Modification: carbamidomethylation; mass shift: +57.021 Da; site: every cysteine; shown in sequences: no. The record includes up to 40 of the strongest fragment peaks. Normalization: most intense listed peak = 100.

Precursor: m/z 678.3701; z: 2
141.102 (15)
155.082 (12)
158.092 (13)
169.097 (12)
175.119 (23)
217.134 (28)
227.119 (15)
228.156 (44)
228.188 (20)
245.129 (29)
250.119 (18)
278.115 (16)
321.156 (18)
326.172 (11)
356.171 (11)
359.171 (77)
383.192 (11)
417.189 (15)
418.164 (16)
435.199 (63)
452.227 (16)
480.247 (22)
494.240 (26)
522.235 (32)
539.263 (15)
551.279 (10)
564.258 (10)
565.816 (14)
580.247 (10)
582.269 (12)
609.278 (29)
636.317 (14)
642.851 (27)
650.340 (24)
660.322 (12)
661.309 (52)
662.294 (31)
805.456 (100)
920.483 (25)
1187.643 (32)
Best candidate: APGPLDPLYGTVR
Certainty: very strong
Molecular formula: C62H98N16O18
Calculated monoisotopic mass: 1354.7245 Da
Explained intensity: 32%
Cleavages seen: 6 of 12
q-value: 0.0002
Source protein: Prominin 2 (PROM2, F6U065)
Protein's organism: Equus caballus
Observed mass: 1354.726 Da
Fragment ions:
175.119: y1
805.456: y7
920.483: y8
565.816: y10²⁺
1187.643: y11
642.851: y12²⁺
169.097: b2
551.279: b6
158.092: y1-NH3
141.102: a2
326.172: internal PLD
383.192: internal GPLD
480.247: internal PGPLD

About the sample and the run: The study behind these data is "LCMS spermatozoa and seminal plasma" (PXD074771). The sample was sourced from Equus caballus. The sample: material: seminal plasma. Proteins were proteolysed with trypsin. Which instrument and fragmentation? Q Exactive HF and HCD.